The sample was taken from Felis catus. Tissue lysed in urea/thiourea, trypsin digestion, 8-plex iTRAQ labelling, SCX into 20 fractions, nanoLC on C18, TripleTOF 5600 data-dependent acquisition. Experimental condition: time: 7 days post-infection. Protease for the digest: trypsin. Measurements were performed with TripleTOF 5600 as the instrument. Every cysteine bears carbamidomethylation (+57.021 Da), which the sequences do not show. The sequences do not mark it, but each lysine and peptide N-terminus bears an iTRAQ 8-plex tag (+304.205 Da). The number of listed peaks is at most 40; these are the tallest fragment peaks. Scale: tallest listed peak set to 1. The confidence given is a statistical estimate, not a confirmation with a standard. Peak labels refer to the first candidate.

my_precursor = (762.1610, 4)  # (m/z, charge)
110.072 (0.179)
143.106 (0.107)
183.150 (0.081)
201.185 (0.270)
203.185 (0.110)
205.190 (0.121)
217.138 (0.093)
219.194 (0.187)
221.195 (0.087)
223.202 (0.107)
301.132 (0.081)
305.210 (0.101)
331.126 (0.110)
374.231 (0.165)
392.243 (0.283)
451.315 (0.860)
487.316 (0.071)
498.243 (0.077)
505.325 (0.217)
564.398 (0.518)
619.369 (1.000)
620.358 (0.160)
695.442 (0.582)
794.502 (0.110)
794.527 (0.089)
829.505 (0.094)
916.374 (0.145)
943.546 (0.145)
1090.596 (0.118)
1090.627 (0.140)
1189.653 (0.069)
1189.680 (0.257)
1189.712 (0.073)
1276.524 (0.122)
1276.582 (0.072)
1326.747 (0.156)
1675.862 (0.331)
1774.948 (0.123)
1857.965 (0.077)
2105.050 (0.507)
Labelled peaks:
y1 451.315
y2 564.398
y3 695.442
y4 794.502
b1 392.243
b2 505.325
b3 619.369
b5 829.505
b7 943.546
b8 1090.627
b9 1189.680
b10 1326.747
b13 1675.862
b14 1774.948
b17 2105.050
b2-H2O 487.316
b15-H2O 1857.965
immonium H 110.072
intact tag 305.210
Putative IDs:
- SINPLGGFVHYGEVTNDFVMLK: 99%
PTMs: only the fixed ones; Mass error: -3.5 ppm; Matched intensity: 70%; Cleavages seen: 15 of 21; From protein: Large ribosomal subunit protein uL3 (RPL3, A0ABI7YCV3); Protein positions: 330-351; Taxon: Felis catus